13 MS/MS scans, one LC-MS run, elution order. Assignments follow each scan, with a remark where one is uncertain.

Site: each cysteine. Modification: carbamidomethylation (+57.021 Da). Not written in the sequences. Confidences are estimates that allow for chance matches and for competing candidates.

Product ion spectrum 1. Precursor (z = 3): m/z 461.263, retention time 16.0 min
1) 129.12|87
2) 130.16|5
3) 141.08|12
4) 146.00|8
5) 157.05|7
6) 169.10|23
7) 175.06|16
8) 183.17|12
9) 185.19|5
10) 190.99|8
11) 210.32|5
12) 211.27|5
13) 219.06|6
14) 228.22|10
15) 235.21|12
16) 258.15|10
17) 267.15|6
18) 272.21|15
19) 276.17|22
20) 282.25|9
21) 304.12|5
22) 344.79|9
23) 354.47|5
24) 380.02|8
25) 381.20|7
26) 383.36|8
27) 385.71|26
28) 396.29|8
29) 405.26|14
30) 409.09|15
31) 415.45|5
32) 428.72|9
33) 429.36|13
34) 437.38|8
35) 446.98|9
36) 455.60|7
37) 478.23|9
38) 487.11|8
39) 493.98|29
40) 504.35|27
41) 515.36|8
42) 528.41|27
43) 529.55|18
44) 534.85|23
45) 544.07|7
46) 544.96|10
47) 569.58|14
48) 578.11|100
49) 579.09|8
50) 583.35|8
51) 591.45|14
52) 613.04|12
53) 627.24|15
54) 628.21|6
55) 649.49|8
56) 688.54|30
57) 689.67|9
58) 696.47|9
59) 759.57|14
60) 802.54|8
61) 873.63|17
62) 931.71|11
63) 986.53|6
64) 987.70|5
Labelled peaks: no assignments
Proposed peptides: not identified

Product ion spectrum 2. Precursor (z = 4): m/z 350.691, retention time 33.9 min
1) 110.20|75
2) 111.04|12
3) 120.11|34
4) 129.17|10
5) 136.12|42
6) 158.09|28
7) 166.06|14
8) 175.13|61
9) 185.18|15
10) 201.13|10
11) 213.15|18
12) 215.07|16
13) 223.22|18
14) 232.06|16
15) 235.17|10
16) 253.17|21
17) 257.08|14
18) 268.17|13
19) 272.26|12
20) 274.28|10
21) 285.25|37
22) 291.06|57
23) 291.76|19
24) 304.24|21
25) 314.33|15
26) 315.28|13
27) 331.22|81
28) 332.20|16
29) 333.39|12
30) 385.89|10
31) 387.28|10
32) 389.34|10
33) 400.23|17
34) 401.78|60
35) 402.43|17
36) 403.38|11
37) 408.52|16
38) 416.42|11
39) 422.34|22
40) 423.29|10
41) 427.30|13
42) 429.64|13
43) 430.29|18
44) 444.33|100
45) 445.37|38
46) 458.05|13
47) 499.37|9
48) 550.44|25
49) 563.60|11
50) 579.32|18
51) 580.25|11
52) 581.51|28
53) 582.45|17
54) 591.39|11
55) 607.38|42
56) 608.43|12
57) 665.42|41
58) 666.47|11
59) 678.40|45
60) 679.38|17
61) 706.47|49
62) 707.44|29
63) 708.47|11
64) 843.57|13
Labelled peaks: 175.13 is y1 | 232.06 is y2 | 331.22 is y3 | 444.33 is y4 | 581.51 is y5 | 843.57 is y7 | 422.34 is y7 2+ | 158.09 is y1-NH3 | 427.30 is y4-NH3 | 201.13 is a2 | 110.20 is H immonium | 136.12 is Y immonium | 445.37 is y4 iso1
Proposed peptides:
1. IDRDGYVHIVGR [fairly high]
Intensity explained: 35%; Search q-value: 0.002

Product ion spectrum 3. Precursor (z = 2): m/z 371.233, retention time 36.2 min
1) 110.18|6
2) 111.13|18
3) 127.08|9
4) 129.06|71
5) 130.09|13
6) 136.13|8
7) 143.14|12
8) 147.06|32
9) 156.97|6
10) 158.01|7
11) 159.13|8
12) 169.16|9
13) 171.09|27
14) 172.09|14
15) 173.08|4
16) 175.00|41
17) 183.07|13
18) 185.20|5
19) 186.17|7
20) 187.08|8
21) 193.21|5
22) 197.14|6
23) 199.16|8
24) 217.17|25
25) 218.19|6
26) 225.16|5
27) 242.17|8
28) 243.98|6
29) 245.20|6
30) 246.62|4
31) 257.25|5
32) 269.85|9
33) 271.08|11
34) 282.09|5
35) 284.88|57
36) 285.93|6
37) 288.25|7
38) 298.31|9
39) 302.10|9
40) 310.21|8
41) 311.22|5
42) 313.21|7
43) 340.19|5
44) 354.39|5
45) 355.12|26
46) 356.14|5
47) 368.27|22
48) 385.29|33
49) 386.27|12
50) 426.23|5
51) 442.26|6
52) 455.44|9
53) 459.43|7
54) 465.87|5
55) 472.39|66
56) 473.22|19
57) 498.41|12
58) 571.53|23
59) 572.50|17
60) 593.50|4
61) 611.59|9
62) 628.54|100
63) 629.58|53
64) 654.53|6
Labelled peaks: 175.00 is y1 | 288.25 is y2 | 385.29 is y3 | 472.39 is y4 | 571.53 is y5 | 628.54 is y6 | 171.09 is b2 | 368.27 is y3-NH3 | 143.14 is a2 | 242.17 is a3 | 386.27 is y3 iso1 | 473.22 is y4 iso1 | 629.58 is y6 iso1
Proposed peptides:
1. IGVSPLR [fairly high]
Intensity explained: 43%; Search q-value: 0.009

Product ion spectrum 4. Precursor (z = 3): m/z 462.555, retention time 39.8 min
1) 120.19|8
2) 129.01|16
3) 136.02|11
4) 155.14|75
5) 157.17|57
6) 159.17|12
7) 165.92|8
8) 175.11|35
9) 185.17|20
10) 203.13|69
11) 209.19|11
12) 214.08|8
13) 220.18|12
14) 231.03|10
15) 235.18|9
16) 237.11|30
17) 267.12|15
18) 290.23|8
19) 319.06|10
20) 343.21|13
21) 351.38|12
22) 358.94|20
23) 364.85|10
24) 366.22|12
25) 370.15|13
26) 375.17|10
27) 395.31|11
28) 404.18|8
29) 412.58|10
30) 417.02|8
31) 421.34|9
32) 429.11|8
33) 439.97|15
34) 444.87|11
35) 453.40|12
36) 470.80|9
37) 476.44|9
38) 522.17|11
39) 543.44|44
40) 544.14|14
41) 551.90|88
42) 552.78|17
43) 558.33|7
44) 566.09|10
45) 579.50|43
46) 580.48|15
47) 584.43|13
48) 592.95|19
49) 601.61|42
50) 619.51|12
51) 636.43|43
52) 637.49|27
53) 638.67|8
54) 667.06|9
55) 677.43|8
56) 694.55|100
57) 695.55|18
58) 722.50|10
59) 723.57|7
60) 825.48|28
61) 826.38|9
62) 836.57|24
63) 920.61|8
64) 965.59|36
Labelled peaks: no assignments
Proposed peptides: unknown

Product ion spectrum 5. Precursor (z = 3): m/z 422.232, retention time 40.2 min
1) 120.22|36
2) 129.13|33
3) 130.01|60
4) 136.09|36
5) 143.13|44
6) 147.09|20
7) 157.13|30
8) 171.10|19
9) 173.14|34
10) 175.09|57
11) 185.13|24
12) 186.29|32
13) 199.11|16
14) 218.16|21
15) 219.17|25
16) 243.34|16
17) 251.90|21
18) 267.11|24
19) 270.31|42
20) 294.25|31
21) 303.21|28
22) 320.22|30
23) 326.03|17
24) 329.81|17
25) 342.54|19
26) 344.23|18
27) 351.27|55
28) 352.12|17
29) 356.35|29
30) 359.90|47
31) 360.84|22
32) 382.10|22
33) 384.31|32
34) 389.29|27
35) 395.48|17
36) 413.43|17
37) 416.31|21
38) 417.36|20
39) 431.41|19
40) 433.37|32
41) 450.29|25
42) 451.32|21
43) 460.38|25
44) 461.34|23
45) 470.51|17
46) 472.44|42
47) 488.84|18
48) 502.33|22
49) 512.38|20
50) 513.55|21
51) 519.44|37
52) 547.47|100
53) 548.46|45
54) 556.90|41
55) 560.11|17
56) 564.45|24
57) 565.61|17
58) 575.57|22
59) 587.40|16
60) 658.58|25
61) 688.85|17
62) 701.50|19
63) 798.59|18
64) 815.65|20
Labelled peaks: 147.09 is y1 | 294.25 is y2 | 351.27 is y3 | 450.29 is y4 | 564.45 is y5 | 359.90 is y7 2+ | 320.22 is b2 | 433.37 is b3 | 547.47 is b4 | 701.50 is b6 | 560.11 is b10 2+ | 129.13 is y1-H2O | 303.21 is b2-NH3 | 120.22 is F immonium | 136.09 is Y immonium | 352.12 is y3 iso1 | 548.46 is b4 iso1
Proposed peptides:
1. YRINPGNVGFK [high]
Intensity explained: 33%; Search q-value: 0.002

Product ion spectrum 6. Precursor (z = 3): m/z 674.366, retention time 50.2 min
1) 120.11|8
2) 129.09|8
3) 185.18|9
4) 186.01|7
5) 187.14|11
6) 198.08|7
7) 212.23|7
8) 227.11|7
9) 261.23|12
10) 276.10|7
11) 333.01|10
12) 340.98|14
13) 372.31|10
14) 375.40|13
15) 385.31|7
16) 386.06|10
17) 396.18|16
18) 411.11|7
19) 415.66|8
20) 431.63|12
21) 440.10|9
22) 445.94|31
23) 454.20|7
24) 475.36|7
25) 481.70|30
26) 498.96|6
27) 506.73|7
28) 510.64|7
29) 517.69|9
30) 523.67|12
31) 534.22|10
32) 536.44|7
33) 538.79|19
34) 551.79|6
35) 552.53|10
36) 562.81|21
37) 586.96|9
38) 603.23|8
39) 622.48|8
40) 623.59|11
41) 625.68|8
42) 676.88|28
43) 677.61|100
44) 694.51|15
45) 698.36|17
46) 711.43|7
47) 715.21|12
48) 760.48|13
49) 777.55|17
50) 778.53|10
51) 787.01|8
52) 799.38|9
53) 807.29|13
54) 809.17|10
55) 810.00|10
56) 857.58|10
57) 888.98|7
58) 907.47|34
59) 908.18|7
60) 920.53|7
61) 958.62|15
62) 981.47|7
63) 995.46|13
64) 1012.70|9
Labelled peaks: no assignments
Proposed peptides: unknown

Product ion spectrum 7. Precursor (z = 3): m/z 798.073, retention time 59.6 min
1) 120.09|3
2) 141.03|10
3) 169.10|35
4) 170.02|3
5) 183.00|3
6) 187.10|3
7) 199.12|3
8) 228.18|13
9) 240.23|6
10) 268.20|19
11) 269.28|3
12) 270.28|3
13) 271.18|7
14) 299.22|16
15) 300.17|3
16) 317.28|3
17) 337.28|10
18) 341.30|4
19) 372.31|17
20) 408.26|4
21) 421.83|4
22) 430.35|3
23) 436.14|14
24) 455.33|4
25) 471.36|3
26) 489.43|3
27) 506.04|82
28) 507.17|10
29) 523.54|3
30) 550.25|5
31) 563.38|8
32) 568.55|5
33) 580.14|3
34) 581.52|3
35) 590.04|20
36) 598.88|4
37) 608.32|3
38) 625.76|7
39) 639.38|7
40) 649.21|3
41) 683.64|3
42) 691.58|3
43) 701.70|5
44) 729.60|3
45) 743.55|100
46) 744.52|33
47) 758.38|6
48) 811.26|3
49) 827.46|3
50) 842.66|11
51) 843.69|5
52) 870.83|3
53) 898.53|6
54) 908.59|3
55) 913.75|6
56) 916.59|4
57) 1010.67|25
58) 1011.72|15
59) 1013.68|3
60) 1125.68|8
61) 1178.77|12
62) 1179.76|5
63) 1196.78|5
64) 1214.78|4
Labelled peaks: no assignments
Proposed peptides: unidentified

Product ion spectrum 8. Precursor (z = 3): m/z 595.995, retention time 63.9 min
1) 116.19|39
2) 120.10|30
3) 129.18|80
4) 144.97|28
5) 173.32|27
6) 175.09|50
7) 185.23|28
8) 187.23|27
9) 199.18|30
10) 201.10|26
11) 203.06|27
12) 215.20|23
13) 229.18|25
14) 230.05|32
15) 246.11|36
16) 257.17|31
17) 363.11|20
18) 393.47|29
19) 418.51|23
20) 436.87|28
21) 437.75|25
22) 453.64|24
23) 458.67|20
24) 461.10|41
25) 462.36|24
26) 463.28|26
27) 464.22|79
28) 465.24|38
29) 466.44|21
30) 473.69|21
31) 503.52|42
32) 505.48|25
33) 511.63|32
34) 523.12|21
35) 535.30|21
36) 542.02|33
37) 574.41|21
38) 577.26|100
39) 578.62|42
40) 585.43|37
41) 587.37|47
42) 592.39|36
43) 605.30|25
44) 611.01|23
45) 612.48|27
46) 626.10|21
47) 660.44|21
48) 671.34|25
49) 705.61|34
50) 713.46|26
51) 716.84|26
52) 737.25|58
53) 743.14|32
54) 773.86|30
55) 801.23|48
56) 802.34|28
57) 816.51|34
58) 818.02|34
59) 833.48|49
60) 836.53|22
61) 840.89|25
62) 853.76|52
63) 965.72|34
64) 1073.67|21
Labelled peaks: no assignments
Proposed peptides: not identified

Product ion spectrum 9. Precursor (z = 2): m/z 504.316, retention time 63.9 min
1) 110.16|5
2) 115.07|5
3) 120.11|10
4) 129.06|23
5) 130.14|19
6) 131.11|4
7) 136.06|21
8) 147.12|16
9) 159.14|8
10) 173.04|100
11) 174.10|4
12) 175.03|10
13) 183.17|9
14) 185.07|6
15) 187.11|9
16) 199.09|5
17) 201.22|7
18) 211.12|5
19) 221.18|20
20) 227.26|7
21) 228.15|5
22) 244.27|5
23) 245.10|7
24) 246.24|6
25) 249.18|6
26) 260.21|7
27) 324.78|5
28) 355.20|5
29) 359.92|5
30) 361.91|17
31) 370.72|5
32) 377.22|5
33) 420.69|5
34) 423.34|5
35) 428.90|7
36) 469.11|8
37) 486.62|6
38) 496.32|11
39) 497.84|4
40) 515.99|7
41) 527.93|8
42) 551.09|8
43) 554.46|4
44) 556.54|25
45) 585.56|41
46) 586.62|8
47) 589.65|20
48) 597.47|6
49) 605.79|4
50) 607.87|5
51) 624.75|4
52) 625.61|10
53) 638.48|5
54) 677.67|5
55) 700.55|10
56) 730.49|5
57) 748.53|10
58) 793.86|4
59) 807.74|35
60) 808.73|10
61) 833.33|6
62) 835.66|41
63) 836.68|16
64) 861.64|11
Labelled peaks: 147.12 is y1 | 469.11 is y8 2+ | 861.64 is b8 | 129.06 is y1-H2O | 183.17 is b2-NH3 | 423.34 is b4-H2O | 136.06 is Y immonium
Proposed peptides:
1. AKKITGYVK [medium]

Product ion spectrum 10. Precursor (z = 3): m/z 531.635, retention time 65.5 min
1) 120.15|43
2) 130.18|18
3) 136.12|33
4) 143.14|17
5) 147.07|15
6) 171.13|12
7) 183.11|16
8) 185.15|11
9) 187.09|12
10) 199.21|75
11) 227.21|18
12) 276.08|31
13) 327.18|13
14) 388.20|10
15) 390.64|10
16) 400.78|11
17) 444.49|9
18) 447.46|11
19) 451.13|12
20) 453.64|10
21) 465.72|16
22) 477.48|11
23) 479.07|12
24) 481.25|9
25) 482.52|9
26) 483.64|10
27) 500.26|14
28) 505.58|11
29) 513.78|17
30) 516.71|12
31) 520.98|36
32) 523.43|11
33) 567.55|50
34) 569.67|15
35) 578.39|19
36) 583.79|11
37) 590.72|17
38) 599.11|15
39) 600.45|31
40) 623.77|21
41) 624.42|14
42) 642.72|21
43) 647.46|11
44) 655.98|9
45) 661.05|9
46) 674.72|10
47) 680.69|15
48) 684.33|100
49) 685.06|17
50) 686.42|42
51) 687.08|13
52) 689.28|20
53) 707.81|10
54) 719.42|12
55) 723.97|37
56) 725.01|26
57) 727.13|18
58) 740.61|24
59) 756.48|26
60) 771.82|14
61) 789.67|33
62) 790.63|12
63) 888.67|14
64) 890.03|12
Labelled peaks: 642.72 is y6 | 789.67 is y7 | 888.67 is y8 | 599.11 is y11 2+ | 684.33 is y13 2+ | 740.61 is y14 2+ | 227.21 is b2 | 120.15 is F immonium | 790.63 is y7 iso1
Proposed peptides:
1. IIGLNGHVFAAPIDR [low]

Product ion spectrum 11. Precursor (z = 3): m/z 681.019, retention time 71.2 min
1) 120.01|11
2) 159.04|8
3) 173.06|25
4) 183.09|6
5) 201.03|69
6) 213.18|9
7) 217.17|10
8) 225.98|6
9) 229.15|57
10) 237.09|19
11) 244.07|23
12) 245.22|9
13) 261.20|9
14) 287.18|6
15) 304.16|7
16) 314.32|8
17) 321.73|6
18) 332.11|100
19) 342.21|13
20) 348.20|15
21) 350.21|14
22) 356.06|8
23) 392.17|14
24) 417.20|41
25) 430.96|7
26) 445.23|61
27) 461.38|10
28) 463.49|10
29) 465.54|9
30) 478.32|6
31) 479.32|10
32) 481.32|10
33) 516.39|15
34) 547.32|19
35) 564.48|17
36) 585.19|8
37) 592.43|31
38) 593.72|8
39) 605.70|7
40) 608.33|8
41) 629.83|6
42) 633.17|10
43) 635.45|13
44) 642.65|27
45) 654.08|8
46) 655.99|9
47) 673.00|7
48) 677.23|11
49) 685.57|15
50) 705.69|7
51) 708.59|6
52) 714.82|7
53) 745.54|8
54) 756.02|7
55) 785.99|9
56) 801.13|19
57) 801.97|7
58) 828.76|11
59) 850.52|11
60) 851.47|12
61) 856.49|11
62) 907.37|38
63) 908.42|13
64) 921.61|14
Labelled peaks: 244.07 is y2 | 321.73 is y6 2+ | 856.49 is y8 | 801.13 is y15 2+ | 850.52 is y16 2+ | 907.37 is y17 2+ | 229.15 is b2 | 342.21 is b3 | 201.03 is a2 | 314.32 is a3 | 120.01 is F immonium
Proposed peptides:
1. VEIVSMNHGFAVDPTSLPK [low]

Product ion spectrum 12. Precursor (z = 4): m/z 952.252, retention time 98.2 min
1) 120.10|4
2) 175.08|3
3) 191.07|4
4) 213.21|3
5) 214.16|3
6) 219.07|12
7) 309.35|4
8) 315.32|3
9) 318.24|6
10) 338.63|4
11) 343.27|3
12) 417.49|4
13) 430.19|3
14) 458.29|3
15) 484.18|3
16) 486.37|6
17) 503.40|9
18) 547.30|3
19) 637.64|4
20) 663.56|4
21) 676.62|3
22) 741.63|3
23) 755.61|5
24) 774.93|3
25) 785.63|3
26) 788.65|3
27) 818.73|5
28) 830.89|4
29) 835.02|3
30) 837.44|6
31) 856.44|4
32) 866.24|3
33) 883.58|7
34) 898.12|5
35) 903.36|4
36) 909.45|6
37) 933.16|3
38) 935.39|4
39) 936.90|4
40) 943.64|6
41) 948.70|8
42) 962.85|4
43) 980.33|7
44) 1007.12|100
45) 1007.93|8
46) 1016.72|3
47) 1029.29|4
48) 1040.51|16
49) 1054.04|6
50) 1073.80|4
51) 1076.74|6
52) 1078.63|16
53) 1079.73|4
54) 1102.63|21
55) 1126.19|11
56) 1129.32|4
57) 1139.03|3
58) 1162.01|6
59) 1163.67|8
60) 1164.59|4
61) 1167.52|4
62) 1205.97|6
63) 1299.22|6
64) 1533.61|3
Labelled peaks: 175.08 is y1 | 1007.12 is y28 3+ | 1078.63 is y30 3+ | 219.07 is b2 | 318.24 is b3 | 503.40 is b5 | 486.37 is b5-NH3 | 191.07 is a2 | 120.10 is F immonium
Proposed peptides:
1. AFVNAADVPGAVVWSHIHAIDGLLARPDNVPEALDR [medium]

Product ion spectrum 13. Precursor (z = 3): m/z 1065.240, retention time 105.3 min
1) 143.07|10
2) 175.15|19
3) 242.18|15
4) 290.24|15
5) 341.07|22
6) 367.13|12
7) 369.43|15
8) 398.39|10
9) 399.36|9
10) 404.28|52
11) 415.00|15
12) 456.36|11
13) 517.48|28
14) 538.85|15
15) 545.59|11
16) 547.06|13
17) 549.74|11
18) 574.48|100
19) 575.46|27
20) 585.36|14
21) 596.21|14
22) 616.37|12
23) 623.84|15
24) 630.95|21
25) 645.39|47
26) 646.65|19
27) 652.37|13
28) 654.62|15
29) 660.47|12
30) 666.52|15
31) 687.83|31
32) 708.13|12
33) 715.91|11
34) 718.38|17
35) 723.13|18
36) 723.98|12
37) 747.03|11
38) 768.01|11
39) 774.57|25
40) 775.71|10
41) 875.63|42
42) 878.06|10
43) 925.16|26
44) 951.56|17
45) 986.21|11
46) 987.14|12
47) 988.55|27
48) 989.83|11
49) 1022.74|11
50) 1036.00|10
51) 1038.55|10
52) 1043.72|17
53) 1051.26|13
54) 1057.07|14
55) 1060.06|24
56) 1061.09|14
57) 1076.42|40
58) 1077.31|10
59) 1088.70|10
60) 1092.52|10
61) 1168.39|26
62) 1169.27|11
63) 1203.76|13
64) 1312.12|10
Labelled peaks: no assignments
Proposed peptides: unassigned

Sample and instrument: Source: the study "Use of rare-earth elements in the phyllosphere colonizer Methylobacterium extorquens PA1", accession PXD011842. Taxon: Methylorubrum extorquens PA1. Sample details: strain: PA1; material: bacterial cells. Digest: trypsin. Data were collected with HCD fragmentation on Orbitrap Fusion. MS2 resolution: low (0.5 m/z tolerance).